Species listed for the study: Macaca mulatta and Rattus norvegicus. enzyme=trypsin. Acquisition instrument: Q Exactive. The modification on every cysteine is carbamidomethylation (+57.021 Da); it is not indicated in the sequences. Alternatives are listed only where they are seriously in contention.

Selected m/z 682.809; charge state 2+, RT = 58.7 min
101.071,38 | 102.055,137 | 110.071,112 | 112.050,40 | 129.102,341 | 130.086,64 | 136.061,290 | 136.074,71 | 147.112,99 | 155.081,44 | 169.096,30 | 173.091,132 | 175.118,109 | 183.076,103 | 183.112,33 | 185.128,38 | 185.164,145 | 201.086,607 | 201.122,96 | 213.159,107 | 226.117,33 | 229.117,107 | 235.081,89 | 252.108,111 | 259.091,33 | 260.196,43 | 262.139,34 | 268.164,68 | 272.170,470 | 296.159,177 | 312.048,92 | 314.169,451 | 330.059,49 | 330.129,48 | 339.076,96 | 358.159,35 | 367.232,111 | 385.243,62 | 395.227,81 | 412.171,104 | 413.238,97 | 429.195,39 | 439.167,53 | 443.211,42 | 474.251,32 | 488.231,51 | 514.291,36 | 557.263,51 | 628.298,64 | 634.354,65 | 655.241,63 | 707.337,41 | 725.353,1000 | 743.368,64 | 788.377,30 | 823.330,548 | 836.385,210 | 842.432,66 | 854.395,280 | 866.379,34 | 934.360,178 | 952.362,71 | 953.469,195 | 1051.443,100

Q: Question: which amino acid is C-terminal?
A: The residue is arginine (R).

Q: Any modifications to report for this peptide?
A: Yes, namely phosphorylation on S10.

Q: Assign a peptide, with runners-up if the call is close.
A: EALVEPASES[+79.9663]PR - 98%

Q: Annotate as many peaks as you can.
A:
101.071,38 ? | 102.055,137 a1 | 110.071,112 ? | 112.050,40 ? | 129.102,341 ? | 130.086,64 ? | 136.061,290 ? | 136.074,71 ? | 147.112,99 ? | 155.081,44 ? | 169.096,30 internal PA | 173.091,132 a2 | 175.118,109 y1 | 183.076,103 b2-H2O | 183.112,33 ? | 185.128,38 internal AL | 185.164,145 internal LV-CO | 201.086,607 b2 | 201.122,96 internal VE-CO | 213.159,107 internal LV | 226.117,33 ? | 229.117,107 internal VE | 235.081,89 ? | 252.108,111 ? | 259.091,33 ? | 260.196,43 ? | 262.139,34 ? | 268.164,68 ? | 272.170,470 y2 | 296.159,177 b3-H2O | 312.048,92 ? | 314.169,451 b3 | 330.059,49 ? | 330.129,48 ? | 339.076,96 ? | 358.159,35 ? | 367.232,111 ? | 385.243,62 a4 | 395.227,81 b4-H2O | 412.171,104 y7++ | 413.238,97 b4 | 429.195,39 ? | 439.167,53 y3 | 443.211,42 ? | 474.251,32 ? | 488.231,51 ? | 514.291,36 ? | 557.263,51 y5-H3PO4 | 628.298,64 y6-H3PO4 | 634.354,65 ? | 655.241,63 y5 | 707.337,41 ? | 725.353,1000 y7-H3PO4 | 743.368,64 ? | 788.377,30 ? | 823.330,548 y7 | 836.385,210 ? | 842.432,66 ? | 854.395,280 y8-H3PO4 | 866.379,34 ? | 934.360,178 y8-H2O | 952.362,71 ? | 953.469,195 y9-H3PO4 | 1051.443,100 y9

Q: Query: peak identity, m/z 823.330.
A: m/z: 823.330 | Ion: y7 | Description: the last 7 residues (PASESPR), charge 1+

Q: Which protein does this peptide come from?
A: Na(+)/H(+) exchange regulatory cofactor NHE-RF1 (Nherf1, Q9JJ19, Rattus norvegicus), residues 268 to 279.

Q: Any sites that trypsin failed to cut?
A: None.